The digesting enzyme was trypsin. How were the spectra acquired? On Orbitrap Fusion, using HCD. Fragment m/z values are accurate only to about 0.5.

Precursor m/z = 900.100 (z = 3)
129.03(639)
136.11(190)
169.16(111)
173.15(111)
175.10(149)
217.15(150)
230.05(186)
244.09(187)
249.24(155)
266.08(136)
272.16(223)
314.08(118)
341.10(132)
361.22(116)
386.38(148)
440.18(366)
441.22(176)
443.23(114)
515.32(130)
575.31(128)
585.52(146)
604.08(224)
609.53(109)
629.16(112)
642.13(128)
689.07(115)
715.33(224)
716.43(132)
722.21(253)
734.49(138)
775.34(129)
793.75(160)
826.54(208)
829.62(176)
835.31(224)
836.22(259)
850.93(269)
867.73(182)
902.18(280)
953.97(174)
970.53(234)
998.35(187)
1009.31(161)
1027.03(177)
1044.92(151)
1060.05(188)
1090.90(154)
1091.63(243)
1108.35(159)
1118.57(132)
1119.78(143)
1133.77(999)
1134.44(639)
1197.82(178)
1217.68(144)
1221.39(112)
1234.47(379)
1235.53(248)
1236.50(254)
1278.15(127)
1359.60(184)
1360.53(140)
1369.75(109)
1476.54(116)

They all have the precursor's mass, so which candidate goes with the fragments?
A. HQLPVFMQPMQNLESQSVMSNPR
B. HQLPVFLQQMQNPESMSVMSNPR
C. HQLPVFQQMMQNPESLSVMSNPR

Option B. Matching b and y ions: 11 for A, 14 for B and 12 for C.

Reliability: very strong, 99%
Ions assigned:
y1: 175.10
b2: 266.08
y2: 272.16
b5: 575.31
y5: 604.08
b6: 722.21
b7: 835.31
b17++: 998.35
b9: 1091.63
y11: 1234.47
y11 iso1: 1235.53
y13: 1476.54